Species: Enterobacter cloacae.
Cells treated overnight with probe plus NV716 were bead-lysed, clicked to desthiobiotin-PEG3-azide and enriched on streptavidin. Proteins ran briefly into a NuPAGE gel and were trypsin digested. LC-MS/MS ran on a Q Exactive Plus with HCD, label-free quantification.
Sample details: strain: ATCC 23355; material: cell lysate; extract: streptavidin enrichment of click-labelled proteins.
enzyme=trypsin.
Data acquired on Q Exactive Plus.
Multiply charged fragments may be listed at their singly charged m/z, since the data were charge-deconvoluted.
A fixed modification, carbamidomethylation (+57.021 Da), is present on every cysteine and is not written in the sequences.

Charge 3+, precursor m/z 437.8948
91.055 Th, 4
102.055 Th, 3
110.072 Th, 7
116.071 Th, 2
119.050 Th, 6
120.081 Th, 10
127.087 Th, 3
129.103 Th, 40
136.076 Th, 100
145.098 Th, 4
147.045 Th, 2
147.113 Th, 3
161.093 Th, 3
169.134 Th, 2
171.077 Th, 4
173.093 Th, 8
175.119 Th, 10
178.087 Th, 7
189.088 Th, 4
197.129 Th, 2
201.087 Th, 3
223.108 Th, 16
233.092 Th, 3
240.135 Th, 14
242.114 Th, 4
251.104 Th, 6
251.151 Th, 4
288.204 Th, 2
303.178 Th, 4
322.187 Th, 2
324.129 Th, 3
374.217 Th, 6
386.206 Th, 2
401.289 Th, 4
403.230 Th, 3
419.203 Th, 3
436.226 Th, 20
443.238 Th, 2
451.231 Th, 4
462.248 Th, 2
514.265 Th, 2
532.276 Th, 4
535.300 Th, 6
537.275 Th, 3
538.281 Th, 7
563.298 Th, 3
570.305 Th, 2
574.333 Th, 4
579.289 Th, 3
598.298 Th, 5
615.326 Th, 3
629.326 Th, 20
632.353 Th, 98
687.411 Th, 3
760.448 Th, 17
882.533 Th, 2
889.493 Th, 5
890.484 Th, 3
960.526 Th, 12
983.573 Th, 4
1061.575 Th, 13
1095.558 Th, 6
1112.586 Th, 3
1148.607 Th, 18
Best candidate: YSTAEKPVFNR
Estimated confidence: high
Mods: none
Formula: C59H90N16O18
Monoisotopic mass: 1310.6619 Da
Precursor error: +0.5 ppm
Protein: Glutamine--tRNA ligase (glnS, A0ABD0BRV9)
Species: Enterobacter cloacae
Residues the ladder does not order: F9-N10
Annotated peaks: 175.119 is y1 | 436.226 is y3 | 535.300 is y4 | 632.353 is y5 | 760.448 is y6 | 889.493 is y7 | 960.526 is y8 | 1061.575 is y9 | 1148.607 is y10 | 251.104 is b2 | 419.203 is y3-NH3 | 615.326 is y5-NH3 | 233.092 is b2-H2O | 223.108 is a2 | 145.098 is int TA-CO | 161.093 is int ST-CO | 169.134 is int PV-CO | 171.077 is int ST-H2O | 173.093 is int TA | 189.088 is int ST | 197.129 is int PV | 201.087 is int AE | 102.055 is E immonium | 120.081 is F immonium | 136.076 is Y immonium